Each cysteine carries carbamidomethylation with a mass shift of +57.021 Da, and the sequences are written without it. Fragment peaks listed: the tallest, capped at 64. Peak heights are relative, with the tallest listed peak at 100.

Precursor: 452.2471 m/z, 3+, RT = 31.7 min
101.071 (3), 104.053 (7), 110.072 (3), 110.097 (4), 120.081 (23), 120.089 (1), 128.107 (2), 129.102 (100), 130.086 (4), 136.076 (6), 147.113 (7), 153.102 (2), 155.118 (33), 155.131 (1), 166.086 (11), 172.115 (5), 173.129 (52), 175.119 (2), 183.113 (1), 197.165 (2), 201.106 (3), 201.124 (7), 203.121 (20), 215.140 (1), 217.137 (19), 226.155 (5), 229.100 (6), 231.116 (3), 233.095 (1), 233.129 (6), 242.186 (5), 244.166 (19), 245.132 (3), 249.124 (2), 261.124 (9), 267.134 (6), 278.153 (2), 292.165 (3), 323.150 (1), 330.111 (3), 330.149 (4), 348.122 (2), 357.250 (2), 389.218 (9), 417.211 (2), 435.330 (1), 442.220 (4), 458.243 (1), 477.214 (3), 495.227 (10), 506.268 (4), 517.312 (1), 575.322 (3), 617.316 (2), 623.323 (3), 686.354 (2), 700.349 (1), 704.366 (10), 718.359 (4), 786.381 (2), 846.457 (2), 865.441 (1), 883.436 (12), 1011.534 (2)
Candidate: VMIKPYKPMTF (0.99)
Monoisotopic mass: 1353.7189 Da
Share of listed intensity explained: 28%
Backbone bonds with an ion: 8 of 10
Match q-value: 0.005
Protein's organism: Salmo salar
Order not shown by the fragments: V1-M2, P8-M9
Fragment assignments:
101.071 3 unknown
104.053 7 imm. M
110.072 3 unknown
110.097 4 unknown
120.081 23 imm. F
120.089 1 unknown
128.107 2 unknown
129.102 100 unknown
130.086 4 unknown
136.076 6 imm. Y
147.113 7 unknown
153.102 2 unknown
155.118 33 unknown
155.131 1 unknown
166.086 11 y1
172.115 5 unknown
173.129 52 unknown
175.119 2 unknown
183.113 1 unknown
197.165 2 unknown
201.106 3 unknown
201.124 7 unknown
203.121 20 a2
215.140 1 unknown
217.137 19 unknown
226.155 5 unknown
229.100 6 unknown
231.116 3 b2
233.095 1 unknown
233.129 6 unknown
242.186 5 unknown
244.166 19 unknown
245.132 3 unknown
249.124 2 y2-H2O
261.124 9 unknown
267.134 6 y2
278.153 2 unknown
292.165 3 unknown
323.150 1 unknown
330.111 3 unknown
330.149 4 internal PMT
348.122 2 unknown
357.250 2 unknown
389.218 9 internal KPY
417.211 2 unknown
435.330 1 unknown
442.220 4 y7²⁺
458.243 1 internal KPMT
477.214 3 y4-H2O
495.227 10 y4
506.268 4 y8²⁺
517.312 1 internal KPYK
575.322 3 unknown
617.316 2 unknown
623.323 3 y5
686.354 2 unknown
700.349 1 unknown
704.366 10 unknown
718.359 4 internal PYKPMT
786.381 2 y6
846.457 2 unknown
865.441 1 unknown
883.436 12 y7
1011.534 2 y8

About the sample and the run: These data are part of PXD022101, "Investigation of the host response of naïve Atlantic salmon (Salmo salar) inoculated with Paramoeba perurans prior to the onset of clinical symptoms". The sample was sourced from Salmo salar. Naive Atlantic salmon were challenged with the amoeba Paramoeba perurans, the cause of amoebic gill disease, and gill and serum were sampled from unchallenged controls and at 2, 3, 4, 7, 9, 11 and 14 days post-inoculation (four fish per timepoint). Label-free proteomics compared each timepoint with naive controls to characterise the early host immune response. This deposit holds serum runs only. Conditions of this sample: material: blood serum. Proteolysis: trypsin. The mass spectrometer used was Q Exactive, with HCD as the fragmentation method.